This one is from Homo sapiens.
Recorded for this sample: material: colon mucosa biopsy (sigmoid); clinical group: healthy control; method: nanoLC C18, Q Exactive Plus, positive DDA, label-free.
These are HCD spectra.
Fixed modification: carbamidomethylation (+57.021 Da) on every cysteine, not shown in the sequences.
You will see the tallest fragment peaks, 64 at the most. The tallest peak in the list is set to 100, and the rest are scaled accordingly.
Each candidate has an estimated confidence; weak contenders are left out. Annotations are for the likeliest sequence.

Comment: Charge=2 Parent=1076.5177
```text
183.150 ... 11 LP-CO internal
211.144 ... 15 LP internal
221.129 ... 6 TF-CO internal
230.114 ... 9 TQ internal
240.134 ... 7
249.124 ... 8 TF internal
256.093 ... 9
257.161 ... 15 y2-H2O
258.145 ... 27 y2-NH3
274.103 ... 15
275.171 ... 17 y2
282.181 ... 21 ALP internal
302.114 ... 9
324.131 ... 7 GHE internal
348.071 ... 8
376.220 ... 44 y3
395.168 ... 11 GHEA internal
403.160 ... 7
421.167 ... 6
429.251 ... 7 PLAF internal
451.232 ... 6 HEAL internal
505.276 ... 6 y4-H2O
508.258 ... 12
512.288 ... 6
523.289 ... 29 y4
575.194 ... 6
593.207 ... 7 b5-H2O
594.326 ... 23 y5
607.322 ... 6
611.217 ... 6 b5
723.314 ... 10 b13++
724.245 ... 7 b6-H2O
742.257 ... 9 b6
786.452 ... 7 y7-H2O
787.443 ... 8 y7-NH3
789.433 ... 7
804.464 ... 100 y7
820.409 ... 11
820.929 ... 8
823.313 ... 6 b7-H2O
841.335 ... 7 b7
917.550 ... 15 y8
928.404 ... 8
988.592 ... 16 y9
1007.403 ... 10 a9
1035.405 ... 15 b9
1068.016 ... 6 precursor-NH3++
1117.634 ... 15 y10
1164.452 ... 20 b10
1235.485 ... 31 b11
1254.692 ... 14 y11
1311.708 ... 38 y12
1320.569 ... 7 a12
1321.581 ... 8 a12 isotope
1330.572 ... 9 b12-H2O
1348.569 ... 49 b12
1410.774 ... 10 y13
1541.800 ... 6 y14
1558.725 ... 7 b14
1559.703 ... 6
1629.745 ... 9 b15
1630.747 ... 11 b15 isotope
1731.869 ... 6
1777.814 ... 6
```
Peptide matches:
1. DTFSCMVGHEALPLAFTQK | firm
Chemical formula: C95H146N24O29S2 | Residues whose order the peaks leave open: D1-C5, Q18-K19